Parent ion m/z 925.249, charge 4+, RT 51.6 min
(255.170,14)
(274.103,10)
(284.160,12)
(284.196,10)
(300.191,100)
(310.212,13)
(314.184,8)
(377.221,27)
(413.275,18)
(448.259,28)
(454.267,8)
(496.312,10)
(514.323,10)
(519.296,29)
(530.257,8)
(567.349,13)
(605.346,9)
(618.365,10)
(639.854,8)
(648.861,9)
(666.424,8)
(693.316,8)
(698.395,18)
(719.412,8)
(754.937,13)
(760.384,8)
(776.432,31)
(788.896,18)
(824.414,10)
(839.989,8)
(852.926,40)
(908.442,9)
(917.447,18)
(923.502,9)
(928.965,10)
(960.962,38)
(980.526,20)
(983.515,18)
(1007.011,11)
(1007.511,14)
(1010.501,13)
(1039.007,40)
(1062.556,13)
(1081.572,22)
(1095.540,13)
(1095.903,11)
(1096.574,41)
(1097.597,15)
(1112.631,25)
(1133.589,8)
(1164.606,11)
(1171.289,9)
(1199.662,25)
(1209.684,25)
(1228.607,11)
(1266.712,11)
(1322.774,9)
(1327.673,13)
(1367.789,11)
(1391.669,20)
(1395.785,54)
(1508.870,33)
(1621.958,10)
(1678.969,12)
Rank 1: SVLLTAEELRSPVILGVSEGAGKYM(+15.99)TGFGTVAAMVK, probability 0.99
PTMs: oxidation on M25
Molecular formula: C164H273N41O51S2
Intensity explained: 83%
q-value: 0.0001
Source protein: Fructose-1,6-bisphosphate aldolase, class II (fba, C7G5D8)
Species: Roseburia intestinalis
Neutral mass: 3696.967 Da
Stretches of unproven order: S1-V2, A6-R10, M34-K36
Annotated peaks:
| m/z | ion |
|---|---|
| 300.191 | b3+ |
| 1395.785 | b13+ |
| 852.926 | y17++ |
| 1039.007 | y21++ |
| 960.962 | y19++ |
| 1508.870 | b14+ |
| 776.432 | y8+ |
| 519.296 | y5+ |
| 448.259 | y4+ |
| 377.221 | y3+ |
| 1112.631 | b10+ |
| 1199.662 | b11+ |
| 1081.572 | y11+ |
| 1391.669 | y13+ |
| 980.526 | y10+ |
| 413.275 | b4+ |
| 698.395 | b13++ |
| 917.447 | y18++ |
| 788.896 | y15++ |
| 1007.511 | y21-CH4SO++ isotope |
| 567.349 | b6-H2O+ |
| 1327.673 | y13-CH4SO+ |
| 310.212 | internal-PVI |
| 1095.540 | y22++ |
| 754.937 | b14++ |
| 1010.501 | y20++ |
| 1678.969 | b16+ |
| 284.160 | internal-SPV |
| 1367.789 | a13+ |
| 1228.607 | y12+ |
| 1164.606 | y12-CH4SO+ |
| 1095.903 | y32+++ |
| 1007.011 | y21-CH4SO++ |
| 928.965 | y19-CH4SO++ |
| 618.365 | y6+ |
| 514.323 | b5+ |
| 1621.958 | b15+ |
| 824.414 | y16++ |
| 274.103 | internal-SEG |
| 284.196 | internal-ILG |
| 496.312 | b5-H2O+ |
| 908.442 | y18-H2O++ |
| 1171.289 | y34+++ |
| 648.861 | b12++ |
| 923.502 | y9+ |
| 839.989 | b16++ |
| 760.384 | y14++ |
| 639.854 | b12-H2O++ |
| 719.412 | y7+ |
| 1133.589 | y33+++ |
| 314.184 | internal-GAGK |

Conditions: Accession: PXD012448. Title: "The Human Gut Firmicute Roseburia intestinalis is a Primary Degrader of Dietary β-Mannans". The sample is from Roseburia intestinalis L1-82. Recorded for this sample: strain: L1-82; genome: PRJNA30005; medium: YCFA with 0.5% glucose; time: mid-exponential phase. Protease for the digest: trypsin. How were the spectra acquired? On Q Exactive, using HCD.